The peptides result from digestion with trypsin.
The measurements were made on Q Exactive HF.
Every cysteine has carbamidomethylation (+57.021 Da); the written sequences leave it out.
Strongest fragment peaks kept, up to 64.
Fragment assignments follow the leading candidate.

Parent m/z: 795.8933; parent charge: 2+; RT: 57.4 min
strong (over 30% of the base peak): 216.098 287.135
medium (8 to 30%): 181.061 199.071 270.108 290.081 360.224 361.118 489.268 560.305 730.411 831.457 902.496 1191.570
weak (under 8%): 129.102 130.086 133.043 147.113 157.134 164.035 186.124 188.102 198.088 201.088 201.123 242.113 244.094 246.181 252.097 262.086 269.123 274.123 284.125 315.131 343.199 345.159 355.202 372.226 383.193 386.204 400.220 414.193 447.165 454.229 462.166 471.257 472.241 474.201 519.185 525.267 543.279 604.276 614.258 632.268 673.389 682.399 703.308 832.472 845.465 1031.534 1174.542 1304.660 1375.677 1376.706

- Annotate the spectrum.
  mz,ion
129.102,y1-H2O
130.086,y1-NH3
133.043,immonium C(cam)
147.113,y1
188.102,a2
198.088,b2-H2O
199.071,b2-NH3
201.088,int(EA)
216.098,b2
244.094,int(EN)
246.181,y2
262.086,int(CE-CO)
269.123,b3-H2O
270.108,b3-NH3
274.123,int(IC)
287.135,b3
290.081,int(CE)
315.131,int(AEN)
343.199,y3-NH3
345.159,int(AIC)
360.224,y3
361.118,int(CEA)
372.226,a4
383.193,b4-NH3
400.220,b4
462.166,int(CEAT)
471.257,y4-H2O
472.241,y4-NH3
474.201,int(AICE)
489.268,y4
543.279,y5-NH3
560.305,y5
673.389,y6
730.411,y7
831.457,y8
902.496,y9
1031.534,y10
1174.542,y11-NH3
1191.570,y11
1304.660,y12

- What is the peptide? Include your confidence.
  SQAICEATGIAENVK (confidence 0.99)

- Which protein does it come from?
  Small ribosomal subunit protein uS13 (rpsM, B4F1K6, Proteus mirabilis), residues 30 to 44.

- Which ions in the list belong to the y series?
  y1, y2, y3, y4, y5, y6, y7, y8, y9, y10, y11 and y12.

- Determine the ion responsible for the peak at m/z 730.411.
  The identity of the m/z 730.411 peak is y7: the last 7 residues (GIAENVK), charge 1+.

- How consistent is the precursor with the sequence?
  Compared with the calculated m/z (795.8932), the error amounts to +0.1 ppm.